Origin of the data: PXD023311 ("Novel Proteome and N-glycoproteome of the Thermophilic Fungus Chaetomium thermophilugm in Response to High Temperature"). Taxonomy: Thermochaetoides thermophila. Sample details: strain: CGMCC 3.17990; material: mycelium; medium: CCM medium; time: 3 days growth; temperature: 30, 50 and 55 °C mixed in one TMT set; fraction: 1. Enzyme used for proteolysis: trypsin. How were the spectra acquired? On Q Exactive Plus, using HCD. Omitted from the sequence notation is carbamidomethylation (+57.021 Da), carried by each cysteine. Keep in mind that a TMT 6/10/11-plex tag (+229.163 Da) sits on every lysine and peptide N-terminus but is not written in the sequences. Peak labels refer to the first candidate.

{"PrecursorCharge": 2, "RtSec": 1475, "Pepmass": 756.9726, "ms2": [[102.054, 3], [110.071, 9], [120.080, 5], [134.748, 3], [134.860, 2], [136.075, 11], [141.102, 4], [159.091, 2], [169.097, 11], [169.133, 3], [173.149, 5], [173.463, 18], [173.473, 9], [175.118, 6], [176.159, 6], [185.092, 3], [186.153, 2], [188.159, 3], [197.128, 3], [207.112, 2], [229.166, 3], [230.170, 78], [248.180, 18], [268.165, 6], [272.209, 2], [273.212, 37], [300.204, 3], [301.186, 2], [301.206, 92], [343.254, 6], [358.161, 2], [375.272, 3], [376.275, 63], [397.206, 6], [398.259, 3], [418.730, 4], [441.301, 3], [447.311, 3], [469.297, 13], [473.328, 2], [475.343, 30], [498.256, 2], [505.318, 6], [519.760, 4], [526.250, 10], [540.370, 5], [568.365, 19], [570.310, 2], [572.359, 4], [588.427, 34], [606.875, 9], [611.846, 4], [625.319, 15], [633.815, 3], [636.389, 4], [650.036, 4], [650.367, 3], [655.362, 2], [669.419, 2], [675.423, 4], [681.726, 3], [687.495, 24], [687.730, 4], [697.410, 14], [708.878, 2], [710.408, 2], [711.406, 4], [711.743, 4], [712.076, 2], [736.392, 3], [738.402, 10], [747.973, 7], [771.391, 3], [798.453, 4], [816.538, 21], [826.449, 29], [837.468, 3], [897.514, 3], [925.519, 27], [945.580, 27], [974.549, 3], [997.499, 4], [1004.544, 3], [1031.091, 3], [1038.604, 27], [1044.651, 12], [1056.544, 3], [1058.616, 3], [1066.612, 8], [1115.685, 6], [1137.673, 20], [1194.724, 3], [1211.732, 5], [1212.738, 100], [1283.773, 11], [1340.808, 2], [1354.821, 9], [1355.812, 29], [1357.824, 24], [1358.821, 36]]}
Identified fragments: 376.275 [y1 +K]; 475.343 [y2 +V]; 588.427 [y3 +L]; 687.495 [y4 +V]; 816.538 [y5 +E]; 945.580 [y6 +E]; 1044.651 [y7 +V]; 1115.685 [y8 +A]; 1212.738 [y9 +P]; 606.875 [y9++]; 301.206 [b1 +A]; 398.259 [b2 +P]; 469.297 [b3 +A]; 568.365 [b4 +V]; 697.410 [b5 +E]; 826.449 [b6 +E]; 925.519 [b7 +V]; 1038.604 [b8 +L]; 1137.673 [b9 +V]; 1194.724 [y9-H2O]; 273.212 [a1]; 441.301 [a3]; 540.370 [a4]; 798.453 [a6]; 747.973 [precursor-H2O++]; 141.102 [internal-PA-CO]; 169.097 [internal-PA]; 268.165 [internal-PAV]; 358.161 [internal-VEE]; 397.206 [internal-PAVE]; 526.250 [internal-PAVEE]; 625.319 [internal-PAVEEV]; 102.054 [imm. E]; 230.170 [tag ion]
Leading candidate: APAVEEVLVK
How sure: confident, 99%
Modified residues: only the fixed ones
Formula: C64[13C]8H123N13[15N]2O19
Mass error: -1.5 ppm
Share of listed intensity explained: 67%
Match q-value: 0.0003
Organism: Chaetomium thermophilum
Precursor neutral mass: 1511.931 Da
Stretches of unproven order: none